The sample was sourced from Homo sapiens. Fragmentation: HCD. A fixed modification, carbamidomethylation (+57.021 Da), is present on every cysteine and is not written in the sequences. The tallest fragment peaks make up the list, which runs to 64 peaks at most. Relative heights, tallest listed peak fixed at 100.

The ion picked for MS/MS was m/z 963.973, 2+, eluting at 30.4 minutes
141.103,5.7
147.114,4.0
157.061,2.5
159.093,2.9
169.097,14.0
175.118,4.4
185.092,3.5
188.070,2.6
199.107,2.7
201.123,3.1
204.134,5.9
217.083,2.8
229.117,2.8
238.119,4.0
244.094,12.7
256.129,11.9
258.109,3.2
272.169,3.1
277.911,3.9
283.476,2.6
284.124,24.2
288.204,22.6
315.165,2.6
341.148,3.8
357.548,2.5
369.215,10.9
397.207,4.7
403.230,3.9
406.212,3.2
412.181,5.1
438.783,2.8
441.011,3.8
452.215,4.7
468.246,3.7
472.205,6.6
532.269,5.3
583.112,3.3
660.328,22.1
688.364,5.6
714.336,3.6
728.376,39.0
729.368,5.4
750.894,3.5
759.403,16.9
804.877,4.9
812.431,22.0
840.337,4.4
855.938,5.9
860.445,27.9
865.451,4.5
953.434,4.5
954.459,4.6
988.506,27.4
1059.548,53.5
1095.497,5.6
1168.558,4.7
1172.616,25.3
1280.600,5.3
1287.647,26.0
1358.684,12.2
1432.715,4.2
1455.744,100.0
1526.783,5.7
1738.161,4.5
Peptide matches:
1) (ac)-SSSPAPADIAQTVQEDLR - 0.99
Modified residues: acetylation on the N-terminus
Monoisotopic mass: 1925.9330 Da
Intensity explained: 79%
Backbone bonds with an ion: 16 of 17
From protein: Ras GTPase-activating protein-binding protein 1 (G3BP1, Q13283)
Protein positions: 230-247
Ion assignments: int PA-CO 141.103, int PA 169.097, y1 175.118, int SP 185.092, int TV 201.123, b2 217.083, int DI 229.117, int SPA-H2O 238.119, int SPA 256.129, int QE 258.109, int PAD 284.124, y2 288.204, int PADI 397.207, y3 403.230, int PAPAD 452.215, int PADIA 468.246, b5 472.205, y4 532.269, y5 660.328, y13²⁺ 728.376, y6 759.403, y15²⁺ 812.431, y16²⁺ 855.938, y7 860.445, y8 988.506, y9 1059.548, b12 1168.558, y10 1172.616, y11 1287.647, y12 1358.684, y13 1455.744, y14 1526.783